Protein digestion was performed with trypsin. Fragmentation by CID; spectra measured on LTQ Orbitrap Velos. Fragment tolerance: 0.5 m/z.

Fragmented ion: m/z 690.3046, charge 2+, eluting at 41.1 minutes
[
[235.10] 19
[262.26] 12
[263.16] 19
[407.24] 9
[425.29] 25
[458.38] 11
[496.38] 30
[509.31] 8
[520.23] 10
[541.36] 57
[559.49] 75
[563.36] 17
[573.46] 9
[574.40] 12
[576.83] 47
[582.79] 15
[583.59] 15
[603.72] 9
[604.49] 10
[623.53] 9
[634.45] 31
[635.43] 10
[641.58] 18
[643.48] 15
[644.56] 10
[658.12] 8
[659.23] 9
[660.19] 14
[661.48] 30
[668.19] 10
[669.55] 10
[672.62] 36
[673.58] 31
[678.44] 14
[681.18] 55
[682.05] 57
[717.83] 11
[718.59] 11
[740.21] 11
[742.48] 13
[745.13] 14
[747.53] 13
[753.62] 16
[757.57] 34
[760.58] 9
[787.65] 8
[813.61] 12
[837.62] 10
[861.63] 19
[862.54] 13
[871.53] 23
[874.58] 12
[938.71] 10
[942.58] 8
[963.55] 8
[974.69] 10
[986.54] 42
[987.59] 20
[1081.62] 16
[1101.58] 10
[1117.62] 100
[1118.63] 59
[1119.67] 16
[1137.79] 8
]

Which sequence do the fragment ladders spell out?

Precursor m/z 690.3046, charge 2+, neutral mass 1378.595 Da.

Take water plus a proton (19.018) as the start and read the y series from the C-terminus:
y2 262.26: +243.24 = a gap consistent with D + K/Q, or E + N, or G + W, or R + S
y3 425.29: +163.03 = Y
y4 496.38: +71.09 = A
y5 643.48: +147.10 = F
y6 757.57: +114.09 = N
y7 871.53: +113.96 = N
y8 986.54: +115.01 = D
y9 1117.62: +131.08 = M
Remaining mass between the last y ion and MH+: 261.98 = a gap consistent with D + F, or D + M(+15.99), or M + M, or V + Y

Start at 1.007 (a proton) and follow the b series from the N-terminus:
b2 263.16: +262.15 = a gap consistent with D + F, or D + M(+15.99), or M + M, or V + Y
b4 509.31: +246.15 = a gap consistent with D + M, or F + V, or M(+15.99) + V

Reading, N- to C-terminus: {262.15}MDNNFAY{243.24} (unresolved stretches are given as masses).

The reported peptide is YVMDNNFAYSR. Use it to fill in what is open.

Gap 262.15 -> YV (262.132)
Gap 243.24 -> SR (243.133)
Whole peptide: calculated 1378.598 Da, measured 1378.595.

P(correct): 0.99
Matched peaks:
ion	m/z
y2	262.26
b2	263.16
y3	425.29
y4	496.38
b4	509.31
y9(2+)	559.49
y5	643.48
precursor-H2O(2+)	681.18
y6	757.57
y7	871.53
y8	986.54
y8+i	987.59
b9-NH3	1101.58
y9	1117.62